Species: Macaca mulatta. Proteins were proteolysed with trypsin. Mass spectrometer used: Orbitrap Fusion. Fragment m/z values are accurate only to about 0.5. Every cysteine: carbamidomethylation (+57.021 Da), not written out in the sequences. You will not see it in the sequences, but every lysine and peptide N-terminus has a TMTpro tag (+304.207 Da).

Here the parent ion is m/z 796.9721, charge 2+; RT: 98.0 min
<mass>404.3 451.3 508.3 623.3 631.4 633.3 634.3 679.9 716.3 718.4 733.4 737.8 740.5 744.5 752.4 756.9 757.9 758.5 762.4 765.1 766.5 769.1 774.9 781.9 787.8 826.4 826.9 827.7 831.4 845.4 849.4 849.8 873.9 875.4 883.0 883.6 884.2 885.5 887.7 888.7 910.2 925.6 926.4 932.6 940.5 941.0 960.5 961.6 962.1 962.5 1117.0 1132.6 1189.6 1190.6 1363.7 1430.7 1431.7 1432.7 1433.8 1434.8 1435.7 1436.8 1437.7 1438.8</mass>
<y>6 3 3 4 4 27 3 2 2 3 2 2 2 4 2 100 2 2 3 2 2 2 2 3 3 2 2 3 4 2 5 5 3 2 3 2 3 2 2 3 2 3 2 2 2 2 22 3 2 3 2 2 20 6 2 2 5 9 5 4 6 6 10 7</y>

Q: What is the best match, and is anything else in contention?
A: VGGLSLEPFLTR
Confidence in the match: 99%

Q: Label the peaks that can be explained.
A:
  404.3 b1
  631.4 b4
  633.3 y5
  634.3 y5 13C
  718.4 b5
  762.4 y6
  831.4 b6
  960.5 b7
  961.6 b7 13C
  1189.6 y11
  1190.6 y11 13C

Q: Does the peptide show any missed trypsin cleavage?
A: No site was missed.

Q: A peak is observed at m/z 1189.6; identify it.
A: What appears at m/z 1189.6 is y11, namely the last 11 residues (GGLSLEPFLTR), charge 1+.